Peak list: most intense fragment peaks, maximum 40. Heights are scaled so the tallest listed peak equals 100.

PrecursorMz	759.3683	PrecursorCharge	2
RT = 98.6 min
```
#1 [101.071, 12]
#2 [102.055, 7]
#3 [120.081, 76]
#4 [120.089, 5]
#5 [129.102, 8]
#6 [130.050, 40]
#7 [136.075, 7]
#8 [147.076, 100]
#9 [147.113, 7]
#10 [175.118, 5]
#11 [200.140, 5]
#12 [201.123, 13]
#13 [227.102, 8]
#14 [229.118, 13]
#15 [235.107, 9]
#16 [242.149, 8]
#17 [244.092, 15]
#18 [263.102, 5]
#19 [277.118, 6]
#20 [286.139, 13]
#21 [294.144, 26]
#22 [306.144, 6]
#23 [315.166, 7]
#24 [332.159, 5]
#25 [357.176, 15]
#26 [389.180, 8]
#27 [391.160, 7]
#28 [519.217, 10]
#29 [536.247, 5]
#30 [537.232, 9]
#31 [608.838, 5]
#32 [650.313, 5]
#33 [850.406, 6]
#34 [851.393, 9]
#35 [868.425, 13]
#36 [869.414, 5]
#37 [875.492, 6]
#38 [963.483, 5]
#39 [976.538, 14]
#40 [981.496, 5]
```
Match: TGFTFSNLIQDFQ - fairly high
PTMs: none; Precursor mass error: +1.5 ppm; Share of listed intensity explained: 76%; Cleavages seen: 5 of 12; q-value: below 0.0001
Fragment ions: {"147.076": "y1", "294.144": "y2", "537.232": "y4", "650.313": "y5", "306.144": "b3", "868.425": "b8", "981.496": "b9", "130.050": "y1-NH3", "277.118": "y2-NH3", "391.160": "y3-H2O", "519.217": "y4-H2O", "389.180": "b4-H2O", "536.247": "b5-H2O", "850.406": "b8-H2O", "851.393": "b8-NH3", "963.483": "b9-H2O", "235.107": "FS internal", "242.149": "IQ internal", "244.092": "QD internal", "263.102": "DF internal", "315.166": "SNL internal", "357.176": "IQD internal", "101.071": "immonium Q", "120.081": "immonium F"}

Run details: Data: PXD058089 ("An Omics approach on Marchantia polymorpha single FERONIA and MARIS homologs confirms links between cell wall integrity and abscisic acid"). Origin (species): Marchantia polymorpha. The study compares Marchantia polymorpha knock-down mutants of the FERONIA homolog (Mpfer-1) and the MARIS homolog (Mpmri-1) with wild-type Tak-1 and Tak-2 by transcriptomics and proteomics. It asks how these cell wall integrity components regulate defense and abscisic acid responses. Sample conditions: run type: fraction series; material: thallus with rhizoids; pooled conditions: Tak-1, Tak-2, Mpfer-1, Mpmri-1; extract: strong cation exchange fractionation; fraction: SCX fraction 8. Digestion enzyme: trypsin. The instrument in this experiment was Q Exactive Plus; ions were fragmented by HCD.